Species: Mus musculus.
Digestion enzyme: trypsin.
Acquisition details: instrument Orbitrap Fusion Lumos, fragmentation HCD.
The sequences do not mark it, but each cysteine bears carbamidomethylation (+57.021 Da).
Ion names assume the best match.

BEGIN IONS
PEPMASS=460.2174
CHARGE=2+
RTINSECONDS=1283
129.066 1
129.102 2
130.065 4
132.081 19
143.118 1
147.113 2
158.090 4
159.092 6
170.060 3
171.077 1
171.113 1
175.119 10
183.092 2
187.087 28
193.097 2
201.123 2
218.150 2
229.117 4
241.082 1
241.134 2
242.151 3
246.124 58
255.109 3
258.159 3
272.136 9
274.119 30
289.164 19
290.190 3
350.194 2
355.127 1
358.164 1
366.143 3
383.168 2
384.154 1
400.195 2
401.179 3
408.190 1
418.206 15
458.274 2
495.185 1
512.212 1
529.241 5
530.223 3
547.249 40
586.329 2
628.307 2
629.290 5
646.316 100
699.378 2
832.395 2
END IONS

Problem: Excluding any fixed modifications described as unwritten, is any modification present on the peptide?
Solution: No, none to report.

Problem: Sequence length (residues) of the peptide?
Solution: Its length is 7 residues.

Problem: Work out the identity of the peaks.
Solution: 158.090 y1-NH3+; 159.092 imm. W; 175.119 y1+; 201.123 int VE-CO; 229.117 int VE; 246.124 a2+; 272.136 y2-NH3+; 274.119 b2+; 289.164 y2+; 358.164 int VEE; 400.195 y3-H2O+; 401.179 y3-NH3+; 408.190 y6-NH3++; 418.206 y3+; 529.241 y4-H2O+; 530.223 y4-NH3+; 547.249 y4+; 628.307 y5-H2O+; 629.290 y5-NH3+; 646.316 y5+; 832.395 y6+

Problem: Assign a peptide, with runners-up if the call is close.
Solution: SWVEENR
ID confidence: 0.99